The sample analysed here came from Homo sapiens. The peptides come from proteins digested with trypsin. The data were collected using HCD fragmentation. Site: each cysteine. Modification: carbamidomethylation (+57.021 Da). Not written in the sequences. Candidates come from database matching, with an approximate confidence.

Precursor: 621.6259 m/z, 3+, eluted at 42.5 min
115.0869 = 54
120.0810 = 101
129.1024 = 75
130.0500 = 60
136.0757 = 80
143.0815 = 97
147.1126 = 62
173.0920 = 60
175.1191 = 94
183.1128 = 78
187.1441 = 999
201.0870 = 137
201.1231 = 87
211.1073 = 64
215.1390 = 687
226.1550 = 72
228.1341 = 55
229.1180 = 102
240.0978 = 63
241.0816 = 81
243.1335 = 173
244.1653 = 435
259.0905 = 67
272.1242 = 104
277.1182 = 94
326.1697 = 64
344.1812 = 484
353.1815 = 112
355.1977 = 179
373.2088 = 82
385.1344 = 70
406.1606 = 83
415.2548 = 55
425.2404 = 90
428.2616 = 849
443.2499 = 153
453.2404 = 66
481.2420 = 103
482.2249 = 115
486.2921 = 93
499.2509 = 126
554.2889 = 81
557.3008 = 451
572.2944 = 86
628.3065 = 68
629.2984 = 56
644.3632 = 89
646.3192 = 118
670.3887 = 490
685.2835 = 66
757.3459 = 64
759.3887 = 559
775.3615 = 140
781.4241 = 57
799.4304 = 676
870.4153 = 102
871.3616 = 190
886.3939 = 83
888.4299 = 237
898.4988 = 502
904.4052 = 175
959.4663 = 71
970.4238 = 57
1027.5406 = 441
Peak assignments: 147.1126 [y1], 244.1653 [y2], 373.2088 [y3], 486.2921 [y4], 644.3632 [y6], 759.3887 [y7], 888.4299 [y8], 959.4663 [y9], 499.2509 [b4], 646.3192 [b5], 775.3615 [b6], 904.4052 [b7], 129.1024 [y1-H2O], 226.1550 [y2-H2O], 355.1977 [y3-H2O], 870.4153 [y8-H2O], 240.0978 [b2-NH3], 353.1815 [b3-NH3], 481.2420 [b4-H2O], 482.2249 [b4-NH3], 628.3065 [b5-H2O], 629.2984 [b5-NH3], 757.3459 [b6-H2O], 886.3939 [b7-H2O], 406.1606 [internal-EFE], 120.0810 [immonium F]
Peptide candidates:
1) QQLEFEEAEN[+0.9840]SALEPK | 99%
Chemical formula: C80H123N19O32; Monoisotopic mass: 1861.8582 Da; Share of listed intensity explained: 30%; Bond coverage: 11 of 15; Protein: Disintegrin and metalloproteinase domain-containing protein 21 (ADAM21, Q9UKJ8); Residues: 183-198; Measured neutral mass: 1861.856 Da